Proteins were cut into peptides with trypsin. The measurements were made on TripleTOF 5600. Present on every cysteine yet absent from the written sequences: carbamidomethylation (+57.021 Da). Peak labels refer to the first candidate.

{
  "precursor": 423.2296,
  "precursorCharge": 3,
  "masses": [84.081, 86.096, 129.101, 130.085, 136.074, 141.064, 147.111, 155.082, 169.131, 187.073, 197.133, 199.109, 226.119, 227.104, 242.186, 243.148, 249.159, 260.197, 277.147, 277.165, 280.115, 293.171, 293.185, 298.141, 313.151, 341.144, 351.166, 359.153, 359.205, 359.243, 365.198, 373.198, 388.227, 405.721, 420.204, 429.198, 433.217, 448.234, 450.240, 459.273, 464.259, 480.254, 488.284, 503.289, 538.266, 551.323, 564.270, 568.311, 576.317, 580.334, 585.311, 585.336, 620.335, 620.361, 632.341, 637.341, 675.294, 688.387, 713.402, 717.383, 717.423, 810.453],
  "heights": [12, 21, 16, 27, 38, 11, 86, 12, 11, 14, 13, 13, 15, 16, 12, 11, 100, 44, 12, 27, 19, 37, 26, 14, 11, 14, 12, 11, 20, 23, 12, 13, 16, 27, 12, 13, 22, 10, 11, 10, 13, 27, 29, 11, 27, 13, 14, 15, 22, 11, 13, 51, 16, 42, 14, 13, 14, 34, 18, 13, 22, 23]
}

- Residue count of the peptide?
  13 residues in total.

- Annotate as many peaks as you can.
  359.24 (y3) | 488.28 (y4) | 585.34 (y5) | 293.17 (y5²⁺) | 713.40 (y7) | 810.45 (y8) | 405.72 (y8²⁺) | 187.07 (b2) | 359.15 (b4) | 568.31 (y5-NH3) | 341.14 (b4-H2O) | 226.12 (int. PGA) | 298.14 (int. APE) | 86.10 (Imm-L/I)

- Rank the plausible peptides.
    GETAVPGAPEALR [probable]